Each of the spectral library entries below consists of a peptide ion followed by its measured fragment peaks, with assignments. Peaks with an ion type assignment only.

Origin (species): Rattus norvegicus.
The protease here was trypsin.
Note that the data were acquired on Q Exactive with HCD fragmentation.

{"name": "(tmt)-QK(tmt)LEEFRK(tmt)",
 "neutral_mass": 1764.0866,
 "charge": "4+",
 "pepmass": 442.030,
 "peaks": {"102.055": [7, "immonium E"],"112.087": [3, "immonium R-NH3"],"120.081": [26, "immonium F"],"230.170": [100, "cleaved tag"],"258.178": [6, "y2-NH3 2+"],"330.233": [1, "a1"],"331.713": [4, "y3-NH3 2+"],"340.226": [79, "y3 2+"],"358.228": [7, "b1"],"358.247": [22, "b2 2+"],"376.276": [29, "y1"],"404.747": [12, "y4 2+"],"414.789": [14, "b3 2+"],"469.269": [1, "y5 2+"],"479.310": [46, "b4 2+"],"515.350": [9, "y2-NH3"],"525.811": [5, "y6 2+"],"543.832": [51, "b5 2+"],"617.364": [2, "b6 2+"],"662.417": [5, "y3-NH3"],"791.459": [2, "y4-NH3"]}}
Certainty: 99%

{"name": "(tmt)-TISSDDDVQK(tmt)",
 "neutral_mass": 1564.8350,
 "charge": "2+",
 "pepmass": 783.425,
 "peaks": {"230.170": [100, "cleaved tag"],"303.222": [15, "a1"],"331.218": [42, "b1"],"346.090": [1, "internal DDD"],"376.276": [37, "y1"],"416.306": [10, "a2"],"426.292": [2, "b2-H2O"],"444.302": [22, "b2"],"486.326": [1, "y2-H2O"],"487.310": [4, "y2-NH3"],"504.334": [25, "y2"],"531.334": [12, "b3"],"590.370": [1, "a4"],"603.402": [37, "y3"],"618.368": [4, "b4"],"718.429": [19, "y4"],"733.393": [21, "b5"],"774.418": [16, "prec-H2O 2+"],"833.456": [19, "y5"],"848.419": [21, "b6"],"945.435": [2, "b7-H2O"],"948.482": [5, "y6"],"963.446": [50, "b7"],"1034.524": [2, "a8"],"1035.517": [9, "y7"],"1062.515": [12, "b8"],"1105.525": [1, "y8-NH3"],"1122.547": [21, "y8"],"1162.577": [2, "a9"],"1190.572": [10, "b9"],"1235.632": [16, "y9"]}}
Certainty: 99%

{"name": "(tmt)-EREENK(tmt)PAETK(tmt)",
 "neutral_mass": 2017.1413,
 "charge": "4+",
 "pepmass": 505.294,
 "peaks": {"102.055": [12, "immonium E"],"230.170": [100, "cleaved tag"],"258.160": [12, "b2 2+"],"298.140": [5, "internal PAE"],"322.681": [4, "b3 2+"],"331.217": [3, "a1"],"359.213": [6, "b1"],"376.275": [29, "y1"],"387.203": [14, "b4 2+"],"387.732": [6, "y5 2+"],"415.571": [6, "b6 3+"],"415.906": [7, "b6 3+ isotope"],"444.224": [7, "b5 2+"],"471.602": [4, "b8 3+"],"477.323": [36, "y2"],"498.287": [8, "b2-NH3"],"501.040": [11, "prec-NH3 4+"],"501.287": [8, "prec-NH3 4+ isotope"],"514.615": [9, "b9 3+"],"566.360": [8, "y6 2+"],"588.354": [5, "y3-H2O"],"606.368": [23, "y3"],"614.340": [19, "b6-NH3 2+"],"627.329": [13, "b3-NH3"],"677.403": [23, "y4"],"752.418": [3, "y9 2+"],"756.371": [10, "b4-NH3"],"774.455": [41, "y5"],"870.417": [3, "b5-NH3"],"887.439": [10, "b5"]}}
Certainty: 99%

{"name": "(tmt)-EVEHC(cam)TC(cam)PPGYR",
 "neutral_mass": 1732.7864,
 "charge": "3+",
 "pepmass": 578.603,
 "peaks": {"102.055": [4, "immonium E"],"110.072": [100, "immonium H"],"112.087": [2, "immonium R-NH3"],"133.043": [30, "immonium C(cam)"],"136.076": [4, "immonium Y"],"155.081": [4, "internal PG"],"158.092": [4, "y1-NH3"],"175.119": [18, "y1"],"230.170": [5, "cleaved tag"],"234.090": [3, "internal C(cam)T-CO"],"244.075": [2, "internal C(cam)T-H2O"],"246.632": [3, "y4 2+"],"249.098": [2, "internal EH-H2O"],"252.134": [3, "internal PPG"],"262.085": [5, "internal C(cam)T"],"267.109": [2, "internal EH"],"295.158": [8, "y5 2+"],"298.097": [2, "internal HC(cam)"],"318.145": [3, "internal PGY"],"321.156": [2, "y2-NH3"],"331.218": [4, "a1"],"353.689": [2, "b4-H2O 2+"],"359.213": [18, "b1"],"362.695": [39, "b4 2+"],"395.203": [4, "y3"],"415.197": [2, "internal PPGY"],"422.116": [2, "internal C(cam)TC(cam)"],"430.285": [6, "a2"],"442.710": [11, "b5 2+"],"458.281": [22, "b2"],"475.230": [9, "y4-NH3"],"484.228": [4, "b6-H2O 2+"],"492.256": [26, "y4"],"493.233": [2, "b6 2+"],"559.329": [13, "a3"],"572.282": [15, "y5-NH3"],"573.248": [3, "b7 2+"],"587.324": [95, "b3"],"589.309": [54, "y5"],"696.388": [12, "a4"],"724.382": [27, "b4"],"732.314": [2, "y6-NH3"],"749.339": [22, "y6"],"832.378": [2, "y7-H2O"],"850.387": [25, "y7"],"993.391": [2, "y8-NH3"],"1010.417": [17, "y8"]}}
Certainty: 99%

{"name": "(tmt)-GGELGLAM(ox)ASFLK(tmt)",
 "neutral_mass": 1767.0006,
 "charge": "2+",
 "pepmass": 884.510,
 "peaks": {"120.081": [17, "immonium F"],"230.170": [51, "cleaved tag"],"287.191": [2, "b1"],"376.276": [33, "y1"],"445.260": [10, "a3"],"473.256": [23, "b3"],"489.359": [11, "y2"],"558.345": [3, "a4"],"586.339": [7, "b4"],"636.427": [9, "y3"],"643.362": [14, "b5"],"723.458": [9, "y4"],"728.452": [12, "a6"],"756.446": [15, "b6"],"794.497": [10, "y5"],"809.478": [3, "b7-H2O"],"827.482": [13, "b7"],"852.508": [100, "prec-CH4SO 2+"],"877.529": [10, "y6-CH4SO"],"910.519": [3, "b8-CH4SO"],"948.572": [4, "y7-CH4SO"],"974.519": [2, "b8"],"1061.653": [4, "y8-CH4SO"],"1068.582": [3, "b10-CH4SO"],"1231.758": [4, "y10-CH4SO"]}}
Certainty: 99%